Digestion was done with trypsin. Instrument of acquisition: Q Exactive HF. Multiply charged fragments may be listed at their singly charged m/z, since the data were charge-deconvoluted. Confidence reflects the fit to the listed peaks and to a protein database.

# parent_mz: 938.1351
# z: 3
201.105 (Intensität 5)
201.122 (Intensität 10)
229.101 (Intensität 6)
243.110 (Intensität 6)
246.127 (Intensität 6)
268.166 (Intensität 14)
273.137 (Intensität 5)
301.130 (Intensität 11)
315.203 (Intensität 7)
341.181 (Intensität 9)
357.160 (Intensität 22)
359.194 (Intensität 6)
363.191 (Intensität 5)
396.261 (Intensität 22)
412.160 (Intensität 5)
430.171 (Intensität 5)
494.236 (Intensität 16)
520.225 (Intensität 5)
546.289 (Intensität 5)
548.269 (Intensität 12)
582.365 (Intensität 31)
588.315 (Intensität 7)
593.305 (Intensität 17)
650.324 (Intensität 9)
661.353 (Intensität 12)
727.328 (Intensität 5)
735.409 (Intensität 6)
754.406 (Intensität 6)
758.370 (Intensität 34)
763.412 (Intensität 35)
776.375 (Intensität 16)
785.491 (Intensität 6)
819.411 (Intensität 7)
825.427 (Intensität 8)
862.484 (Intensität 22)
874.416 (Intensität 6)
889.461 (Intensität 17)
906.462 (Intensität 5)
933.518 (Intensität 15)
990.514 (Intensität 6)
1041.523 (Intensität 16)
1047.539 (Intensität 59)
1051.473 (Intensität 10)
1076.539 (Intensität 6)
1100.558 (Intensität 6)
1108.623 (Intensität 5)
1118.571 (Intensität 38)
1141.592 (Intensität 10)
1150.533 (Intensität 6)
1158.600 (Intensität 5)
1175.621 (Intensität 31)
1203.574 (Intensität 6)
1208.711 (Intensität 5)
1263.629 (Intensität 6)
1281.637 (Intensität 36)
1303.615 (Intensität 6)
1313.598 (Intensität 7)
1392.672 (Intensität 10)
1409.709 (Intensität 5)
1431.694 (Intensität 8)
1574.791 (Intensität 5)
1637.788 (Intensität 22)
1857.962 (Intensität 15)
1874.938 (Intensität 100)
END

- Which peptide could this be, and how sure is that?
  VEGHAVGIVANQPMQYAGTLDINASEK, very high, 99%

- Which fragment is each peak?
  y3 = 363.191, y5 = 548.269, y6 = 661.353, y7 = 776.375, y8 = 889.461, y9 = 990.514, y11 = 1118.571, y12 = 1281.637, y13 = 1409.709, y15 = 1637.788, b5 = 494.236, b6 = 593.305, b7 = 650.324, b8 = 763.412, b9 = 862.484, b10 = 933.518, b12 = 1175.621, b12^2 = 588.315, b21^2 = 1076.539, y7-H2O = 758.370, y11-H2O = 1100.558, y12-H2O = 1263.629, y13-NH3 = 1392.672, b12-NH3 = 1158.600, a2 = 201.122, int PM-CO = 201.105, int PM = 229.101, int NQ = 243.110, int QPM = 357.160, int PMQY = 520.225